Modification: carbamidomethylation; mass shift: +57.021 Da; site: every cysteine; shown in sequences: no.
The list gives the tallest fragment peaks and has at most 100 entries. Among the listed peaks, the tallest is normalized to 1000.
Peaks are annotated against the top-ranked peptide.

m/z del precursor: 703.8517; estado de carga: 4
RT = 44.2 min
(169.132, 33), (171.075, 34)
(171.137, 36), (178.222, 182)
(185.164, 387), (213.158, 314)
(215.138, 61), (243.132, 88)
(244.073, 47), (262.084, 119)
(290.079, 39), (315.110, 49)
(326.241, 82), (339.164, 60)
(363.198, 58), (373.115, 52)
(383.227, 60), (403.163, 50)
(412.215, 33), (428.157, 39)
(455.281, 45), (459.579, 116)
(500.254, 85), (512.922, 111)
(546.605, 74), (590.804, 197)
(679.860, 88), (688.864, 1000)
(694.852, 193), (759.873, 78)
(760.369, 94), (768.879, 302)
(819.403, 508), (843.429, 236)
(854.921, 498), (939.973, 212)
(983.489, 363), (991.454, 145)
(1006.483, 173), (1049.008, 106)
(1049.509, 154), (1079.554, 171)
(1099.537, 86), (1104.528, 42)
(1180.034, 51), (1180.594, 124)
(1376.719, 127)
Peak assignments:
mz,ion
363.198,y3+ +TSR
500.254,y4+ +H
843.429,y7+ +TEL
1079.554,y9+ +HV
1180.594,y10+ +T
590.804,y10++
1376.719,y12+ +PV
688.864,y12++
459.579,y12+++
768.879,y13++ +C
512.922,y13+++
819.403,y14++ +T
546.605,y14+++
854.921,y15++ +A
939.973,y17++ +GL
983.489,y18++ +S
1049.008,y19++ +M
1099.537,y20++ +T
213.158,b2+ +VL
326.241,b3+ +L
455.281,b4+ +E
991.454,b9+
1104.528,b10+ +L
679.860,y12-H2O++
759.873,y13-H2O++
760.369,y13-NH3++
185.164,a2+
215.138,int(LE-CO)
243.132,int(LE)
244.073,int(CT-H2O)
262.084,int(CT)
290.079,int(EC)
403.163,int(LEC)
1049.509,y19++ iso1
Best match: VLLECTMSGLATCPVTHVTELHTSR, 99%
Formula: C118H198N34O39S3; Calculated monoisotopic mass: 2811.3718 Da; Error: +2.1 ppm; Bond coverage: 17 of 24; From protein: NAD(P)H nitroreductase acg (MSMEI_5108, I7G751); Observed mass: 2811.378 Da; Order taken from the database: V1-L2, P14-V15, H17-V18, T19-L21, T23-R25

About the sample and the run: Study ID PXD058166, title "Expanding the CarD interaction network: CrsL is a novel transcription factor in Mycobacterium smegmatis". The specimen is from Mycolicibacterium smegmatis. Anti-FLAG M2 resin immunoprecipitation from lysates, elution with 3x FLAG peptide, tryptic digestion; nanoLC on Acclaim PepMap100 50 cm column coupled to Orbitrap Fusion Lumos, label-free. Sample conditions: material: cells; genotype: ApeB-FLAG; treatment: anhydrotetracycline induction; dose: 10 ng/mL anhydrotetracycline; time: stationary phase (24 h); medium: Middlebrook 7H9 with 0.2% glycerol and 0.05% Tween 80; extract: anti-FLAG immunoprecipitation eluate. Peptides were generated by digestion with trypsin. MS/MS on Orbitrap Fusion Lumos, fragmentation by HCD.